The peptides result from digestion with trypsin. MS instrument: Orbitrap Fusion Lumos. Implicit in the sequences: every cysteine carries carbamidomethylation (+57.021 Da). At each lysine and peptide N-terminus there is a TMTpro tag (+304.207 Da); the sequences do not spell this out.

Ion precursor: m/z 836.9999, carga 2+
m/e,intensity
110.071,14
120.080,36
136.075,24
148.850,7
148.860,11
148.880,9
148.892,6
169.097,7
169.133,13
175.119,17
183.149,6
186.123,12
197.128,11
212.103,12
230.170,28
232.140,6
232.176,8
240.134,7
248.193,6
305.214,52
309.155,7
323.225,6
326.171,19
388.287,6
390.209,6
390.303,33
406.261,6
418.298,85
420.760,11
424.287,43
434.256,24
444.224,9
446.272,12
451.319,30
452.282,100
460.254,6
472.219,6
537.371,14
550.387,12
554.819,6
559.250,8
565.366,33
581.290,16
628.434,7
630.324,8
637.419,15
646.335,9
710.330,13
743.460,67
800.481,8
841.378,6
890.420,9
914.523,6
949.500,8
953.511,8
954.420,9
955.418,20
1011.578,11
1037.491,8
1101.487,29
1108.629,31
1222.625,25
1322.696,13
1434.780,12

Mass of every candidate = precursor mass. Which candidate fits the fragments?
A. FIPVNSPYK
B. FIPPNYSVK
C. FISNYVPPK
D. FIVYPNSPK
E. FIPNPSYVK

B, which is FIPPNYSVK. b and y ions matched in the spectrum: 6 for A, 10 for B, 5 for C, 5 for D and 8 for E.

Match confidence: very high
Fragment assignments:
  120.080 imm. F
  136.075 imm. Y
  305.214 whole tag
  309.155 internal PPN
  424.287 a1
  451.319 y1
  452.282 b1
  472.219 internal PPNY
  537.371 a2
  550.387 y2
  554.819 y7++
  559.250 internal PPNYS
  565.366 b2
  637.419 y3
  800.481 y4
  914.523 y5
  1011.578 y6
  1108.629 y7